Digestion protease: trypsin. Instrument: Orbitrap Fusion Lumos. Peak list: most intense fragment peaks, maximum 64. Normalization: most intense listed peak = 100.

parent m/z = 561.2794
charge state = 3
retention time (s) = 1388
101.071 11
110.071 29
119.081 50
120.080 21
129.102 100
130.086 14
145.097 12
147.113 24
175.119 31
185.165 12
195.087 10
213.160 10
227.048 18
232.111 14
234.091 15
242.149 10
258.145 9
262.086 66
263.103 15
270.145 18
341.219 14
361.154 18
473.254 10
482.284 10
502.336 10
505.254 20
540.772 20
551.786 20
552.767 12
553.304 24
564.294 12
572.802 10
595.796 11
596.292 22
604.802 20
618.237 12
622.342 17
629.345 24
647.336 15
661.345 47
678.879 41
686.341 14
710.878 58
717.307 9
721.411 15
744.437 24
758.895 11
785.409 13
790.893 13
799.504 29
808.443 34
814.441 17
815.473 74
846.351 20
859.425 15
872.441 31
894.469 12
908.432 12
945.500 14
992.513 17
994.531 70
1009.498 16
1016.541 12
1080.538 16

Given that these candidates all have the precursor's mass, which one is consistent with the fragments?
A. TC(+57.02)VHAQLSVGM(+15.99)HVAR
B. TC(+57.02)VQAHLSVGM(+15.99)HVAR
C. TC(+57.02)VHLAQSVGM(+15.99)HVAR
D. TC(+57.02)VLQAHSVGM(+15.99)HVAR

TC(+57.02)VLQAHSVGM(+15.99)HVAR, choice D. b and y ions matched: 10 for A, 10 for B, 10 for C and 15 for D.

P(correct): 99%
Fragment ions:
101.071 → immonium Q
110.071 → immonium H
175.119 → y1
234.091 → a2
262.086 → b2
341.219 → int VLQ
361.154 → b3
473.254 → y9-CH4SO(2+)
482.284 → y4
505.254 → y9(2+)
540.772 → y10(2+)
572.802 → y11-CH4SO(2+)
595.796 → y11-H2O(2+)
596.292 → y11-NH3(2+)
604.802 → y11(2+)
622.342 → y6-CH4SO
629.345 → y12-CH4SO(2+)
661.345 → y12(2+)
678.879 → y13-CH4SO(2+)
686.341 → y6
710.878 → y13(2+)
721.411 → y7-CH4SO
758.895 → y14-CH4SO(2+)
785.409 → y7
790.893 → y14(2+)
808.443 → y8-CH4SO
872.441 → y8
945.500 → y9-CH4SO
1009.498 → y9
1016.541 → y10-CH4SO
1080.538 → y10